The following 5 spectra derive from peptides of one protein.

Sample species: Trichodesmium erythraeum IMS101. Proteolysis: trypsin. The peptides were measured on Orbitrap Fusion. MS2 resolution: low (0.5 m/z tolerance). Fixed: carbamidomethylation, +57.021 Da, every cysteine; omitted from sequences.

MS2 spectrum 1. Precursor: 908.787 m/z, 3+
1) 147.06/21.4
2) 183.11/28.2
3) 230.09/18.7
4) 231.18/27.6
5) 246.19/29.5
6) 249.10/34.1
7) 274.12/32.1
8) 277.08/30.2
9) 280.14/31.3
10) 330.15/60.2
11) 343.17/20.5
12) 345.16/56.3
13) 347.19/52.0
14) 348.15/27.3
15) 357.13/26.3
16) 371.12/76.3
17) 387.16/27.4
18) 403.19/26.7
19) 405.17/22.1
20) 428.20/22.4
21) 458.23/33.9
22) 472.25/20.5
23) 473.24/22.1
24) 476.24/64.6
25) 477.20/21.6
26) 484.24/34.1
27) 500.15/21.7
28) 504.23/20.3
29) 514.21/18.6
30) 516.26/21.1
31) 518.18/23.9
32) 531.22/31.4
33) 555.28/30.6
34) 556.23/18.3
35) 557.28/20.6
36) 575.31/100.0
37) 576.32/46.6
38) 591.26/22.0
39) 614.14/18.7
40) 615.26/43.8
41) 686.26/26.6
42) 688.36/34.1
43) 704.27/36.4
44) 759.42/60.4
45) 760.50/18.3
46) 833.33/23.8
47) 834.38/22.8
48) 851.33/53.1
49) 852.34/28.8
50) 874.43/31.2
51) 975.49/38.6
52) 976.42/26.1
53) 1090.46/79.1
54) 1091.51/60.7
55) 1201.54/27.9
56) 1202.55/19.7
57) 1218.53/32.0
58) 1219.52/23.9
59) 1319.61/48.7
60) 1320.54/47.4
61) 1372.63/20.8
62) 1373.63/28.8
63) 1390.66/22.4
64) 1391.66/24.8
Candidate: EFAGIDAFPICLATQDTDAIVETVK
How sure: secure, 99%
Runners-up: none in contention
Assignments: 575.31 -> y5, 1090.46 -> y10, 476.24 -> y4, 1091.51 -> y10 iso1, 759.42 -> y7, 330.15 -> y3-NH3 or b3-H2O, 851.33 -> b8, 347.19 -> y3, 1319.61 -> y12, 1320.54 -> y12 iso1, 576.32 -> y5 iso1, 615.26 -> b6-H2O, 975.49 -> y9, 704.27 -> b7, 249.10 -> a2, 688.36 -> y6, 1218.53 -> y11, 874.43 -> y8, 277.08 -> b2, 246.19 -> y2, 852.34 -> b8 iso1, 1373.63 -> y13-NH3, 1201.54 -> y11-NH3, 387.16 -> b4-H2O, 686.26 -> b7-H2O, 976.42 -> y9 iso1, 1219.52 -> y11 iso1, 518.18 -> b5, 833.33 -> b8-H2O, 1390.66 -> y13, 405.17 -> b4, 500.15 -> b5-H2O, 477.20 -> y4 iso1, 147.06 -> y1, 1372.63 -> y13-H2O, 557.28 -> y5-H2O, 1202.55 -> y11-NH3 iso1, 760.50 -> y7 iso1

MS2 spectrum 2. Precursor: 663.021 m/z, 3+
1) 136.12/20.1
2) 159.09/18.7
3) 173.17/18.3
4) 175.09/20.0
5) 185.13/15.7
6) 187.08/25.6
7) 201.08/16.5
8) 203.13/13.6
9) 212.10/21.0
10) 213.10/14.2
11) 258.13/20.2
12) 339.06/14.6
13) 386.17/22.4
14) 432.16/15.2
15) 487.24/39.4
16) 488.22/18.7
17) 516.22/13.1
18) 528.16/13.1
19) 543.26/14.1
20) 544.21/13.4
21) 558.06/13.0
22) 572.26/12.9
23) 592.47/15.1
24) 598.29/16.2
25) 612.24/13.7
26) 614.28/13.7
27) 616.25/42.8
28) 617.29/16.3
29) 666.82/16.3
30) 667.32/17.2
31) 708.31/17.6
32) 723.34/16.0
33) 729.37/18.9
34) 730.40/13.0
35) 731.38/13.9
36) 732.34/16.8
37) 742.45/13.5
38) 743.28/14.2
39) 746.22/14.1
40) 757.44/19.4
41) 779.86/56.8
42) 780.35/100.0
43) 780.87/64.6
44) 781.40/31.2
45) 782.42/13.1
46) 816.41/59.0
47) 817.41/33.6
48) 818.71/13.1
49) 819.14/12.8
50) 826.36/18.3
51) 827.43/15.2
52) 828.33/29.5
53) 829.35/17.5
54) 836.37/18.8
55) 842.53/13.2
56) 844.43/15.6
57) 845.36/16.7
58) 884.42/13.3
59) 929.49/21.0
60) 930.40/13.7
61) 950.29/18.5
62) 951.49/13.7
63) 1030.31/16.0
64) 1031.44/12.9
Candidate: LTPNPSFSLTISLETPNR
How sure: secure, 99%
Runners-up: none in contention
Assignments: 816.41 -> y7, 616.25 -> y5, 487.24 -> y4, 817.41 -> y7 iso1, 187.08 -> a2, 386.17 -> y3, 929.49 -> y8, 175.09 -> y1, 757.44 -> b7, 729.37 -> y6, 826.36 -> b8-H2O, 617.29 -> y5 iso1, 598.29 -> y5-H2O, 844.43 -> b8, 930.40 -> y8 iso1, 516.22 -> y9^2, 572.26 -> y10^2

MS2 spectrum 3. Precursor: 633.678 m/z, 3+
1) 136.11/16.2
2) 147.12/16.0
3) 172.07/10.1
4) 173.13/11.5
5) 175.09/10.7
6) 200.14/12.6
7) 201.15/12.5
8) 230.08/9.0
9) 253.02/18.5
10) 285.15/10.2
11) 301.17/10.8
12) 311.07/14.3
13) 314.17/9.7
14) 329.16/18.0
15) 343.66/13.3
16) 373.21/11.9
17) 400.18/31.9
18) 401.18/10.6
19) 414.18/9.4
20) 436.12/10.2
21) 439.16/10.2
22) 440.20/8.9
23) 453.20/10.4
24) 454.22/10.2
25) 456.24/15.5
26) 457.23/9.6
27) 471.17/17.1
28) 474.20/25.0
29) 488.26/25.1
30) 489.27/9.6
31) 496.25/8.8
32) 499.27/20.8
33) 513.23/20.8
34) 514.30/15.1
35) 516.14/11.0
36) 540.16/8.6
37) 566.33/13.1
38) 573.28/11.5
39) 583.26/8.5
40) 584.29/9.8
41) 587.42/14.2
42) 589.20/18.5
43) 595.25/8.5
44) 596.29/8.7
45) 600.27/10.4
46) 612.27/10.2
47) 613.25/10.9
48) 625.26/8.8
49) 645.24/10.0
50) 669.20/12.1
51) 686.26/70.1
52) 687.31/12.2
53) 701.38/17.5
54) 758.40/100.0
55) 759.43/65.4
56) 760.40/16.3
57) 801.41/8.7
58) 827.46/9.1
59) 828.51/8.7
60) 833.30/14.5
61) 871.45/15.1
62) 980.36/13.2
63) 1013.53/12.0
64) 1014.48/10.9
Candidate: VTQAIASEGGNIGNVDLIK
How sure: secure, 99%
Runners-up: none in contention
Assignments: 758.40 -> y7, 400.18 -> b4, 488.26 -> y4, 513.23 -> b5, 329.16 -> b3, 701.38 -> y6, 147.12 -> y1, 871.45 -> y8, 587.42 -> y5, 566.33 -> b6-H2O, 373.21 -> y3, 173.13 -> a2, 301.17 -> a3, 401.18 -> b4 iso1, 600.27 -> b13^2, 584.29 -> b6, 489.27 -> y4 iso1, 496.25 -> b5-NH3

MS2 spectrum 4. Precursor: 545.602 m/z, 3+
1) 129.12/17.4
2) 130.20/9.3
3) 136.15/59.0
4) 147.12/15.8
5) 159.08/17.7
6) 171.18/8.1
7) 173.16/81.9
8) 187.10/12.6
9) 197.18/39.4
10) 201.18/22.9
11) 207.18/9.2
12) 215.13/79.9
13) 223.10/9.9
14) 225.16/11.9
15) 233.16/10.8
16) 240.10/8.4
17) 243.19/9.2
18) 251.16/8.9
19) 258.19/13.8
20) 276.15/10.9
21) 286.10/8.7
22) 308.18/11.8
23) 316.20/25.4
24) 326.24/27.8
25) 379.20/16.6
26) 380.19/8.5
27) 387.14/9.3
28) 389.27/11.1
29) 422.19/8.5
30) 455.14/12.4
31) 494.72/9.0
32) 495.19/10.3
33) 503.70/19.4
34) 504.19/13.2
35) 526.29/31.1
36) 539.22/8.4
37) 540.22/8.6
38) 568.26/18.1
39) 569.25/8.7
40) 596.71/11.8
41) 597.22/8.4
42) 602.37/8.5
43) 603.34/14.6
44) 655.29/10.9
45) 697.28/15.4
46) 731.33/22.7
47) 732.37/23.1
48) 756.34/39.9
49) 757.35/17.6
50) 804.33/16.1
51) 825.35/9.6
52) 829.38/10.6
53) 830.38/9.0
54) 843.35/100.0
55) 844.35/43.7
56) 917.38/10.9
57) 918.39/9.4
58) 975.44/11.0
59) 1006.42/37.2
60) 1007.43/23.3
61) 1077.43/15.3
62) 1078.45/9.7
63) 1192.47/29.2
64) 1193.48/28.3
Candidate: EITVDAYSTEHIEK
How sure: secure, 99%
Runners-up: none in contention
Assignments: 843.35 -> y7, 215.13 -> a2, 136.15 -> imm. Y, 844.35 -> y7 iso1, 756.34 -> y6, 1006.42 -> y8, 526.29 -> y4, 1192.47 -> y10, 316.20 -> a3, 1007.43 -> y8 iso1, 503.70 -> y8^2, 757.35 -> y6 iso1, 147.12 -> y1, 697.28 -> y12^2, 1077.43 -> y9, 225.16 -> b2-H2O, 596.71 -> y10^2, 389.27 -> y3, 655.29 -> y5, 276.15 -> y2, 1078.45 -> y9 iso1, 825.35 -> y7-H2O, 243.19 -> b2, 540.22 -> b5-H2O, 422.19 -> y7^2, 539.22 -> y9^2

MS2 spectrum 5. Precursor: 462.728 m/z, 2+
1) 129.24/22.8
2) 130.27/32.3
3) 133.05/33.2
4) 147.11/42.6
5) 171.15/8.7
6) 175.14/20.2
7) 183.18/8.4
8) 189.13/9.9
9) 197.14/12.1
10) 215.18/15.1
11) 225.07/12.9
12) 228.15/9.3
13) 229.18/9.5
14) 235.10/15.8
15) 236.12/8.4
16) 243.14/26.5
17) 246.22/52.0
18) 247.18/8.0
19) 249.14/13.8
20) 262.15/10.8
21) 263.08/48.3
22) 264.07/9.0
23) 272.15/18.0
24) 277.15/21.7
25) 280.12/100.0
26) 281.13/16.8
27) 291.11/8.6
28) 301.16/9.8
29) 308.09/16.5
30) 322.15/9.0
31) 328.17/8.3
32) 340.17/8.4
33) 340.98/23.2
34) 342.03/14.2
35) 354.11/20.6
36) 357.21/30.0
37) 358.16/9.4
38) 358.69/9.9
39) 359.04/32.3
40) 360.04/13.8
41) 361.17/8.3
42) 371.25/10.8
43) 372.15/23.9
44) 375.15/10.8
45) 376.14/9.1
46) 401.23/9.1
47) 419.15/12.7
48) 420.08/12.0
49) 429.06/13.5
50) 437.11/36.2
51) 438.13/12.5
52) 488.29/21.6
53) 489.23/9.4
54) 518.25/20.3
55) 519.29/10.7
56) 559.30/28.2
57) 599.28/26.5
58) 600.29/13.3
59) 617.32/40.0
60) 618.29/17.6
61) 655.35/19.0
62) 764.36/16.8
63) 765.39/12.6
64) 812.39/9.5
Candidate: CFEIEVK
How sure: secure, 99%
Runners-up: none in contention
Assignments: 280.12 -> a2, 246.22 -> y2, 147.11 -> y1, 617.32 -> y5, 437.11 -> b3, 133.05 -> a1, 357.21 -> y3-H2O, 599.28 -> y5-H2O, 488.29 -> y4, 618.29 -> y5 iso1, 764.36 -> y6, 308.09 -> b2, 419.15 -> b3-H2O, 438.13 -> b3 iso1, 375.15 -> y3, 489.23 -> y4 iso1, 228.15 -> y2-H2O

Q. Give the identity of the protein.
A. Malate dehydrogenase (Oxaloacetate decarboxylating) (Tery_3983, Q10XL6).

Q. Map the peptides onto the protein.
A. LTPNPSFSLTISLETPNR (4-21), VTQAIASEGGNIGNVDLIK (28-46), EITVDAYSTEHIEK (55-68), EFAGIDAFPICLATQDTDAIVETVK (176-200), CFEIEVK (219-225).

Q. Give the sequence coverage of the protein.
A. They cover 83 of 462 residues (18%).